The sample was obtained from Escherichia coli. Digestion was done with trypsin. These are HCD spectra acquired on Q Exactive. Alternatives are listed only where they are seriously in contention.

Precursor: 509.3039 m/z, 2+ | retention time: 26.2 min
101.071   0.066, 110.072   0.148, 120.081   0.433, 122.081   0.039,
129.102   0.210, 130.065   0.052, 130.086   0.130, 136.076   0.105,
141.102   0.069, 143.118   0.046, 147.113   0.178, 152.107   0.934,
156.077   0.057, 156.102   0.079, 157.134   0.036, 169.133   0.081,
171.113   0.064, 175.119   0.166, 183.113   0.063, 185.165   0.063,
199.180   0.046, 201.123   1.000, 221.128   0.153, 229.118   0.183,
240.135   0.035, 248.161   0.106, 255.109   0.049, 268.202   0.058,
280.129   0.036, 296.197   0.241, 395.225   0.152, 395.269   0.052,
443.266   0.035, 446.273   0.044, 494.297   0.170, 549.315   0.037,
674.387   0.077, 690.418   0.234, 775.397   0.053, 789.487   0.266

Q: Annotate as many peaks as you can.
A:
120.08  F immonium
129.10  y1-18
130.09  y1-17
147.11  y1
201.12  a2
229.12  b2
248.16  y2
268.20  internal VK[Crotonyl]-28
296.20  internal VK[Crotonyl]
395.23  y3
443.27  internal K[Crotonyl]VF
494.30  y4
690.42  y5
789.49  y6

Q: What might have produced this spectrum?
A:
- DIVK[Crotonyl]VFTK | 99%

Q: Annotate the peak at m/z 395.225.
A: The peak at m/z 395.225 is y3: the last 3 residues (FTK), charge 1+.

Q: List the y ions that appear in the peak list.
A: y1, y2, y3, y4, y5 and y6.

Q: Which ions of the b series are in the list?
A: b2.

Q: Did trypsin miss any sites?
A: None were missed.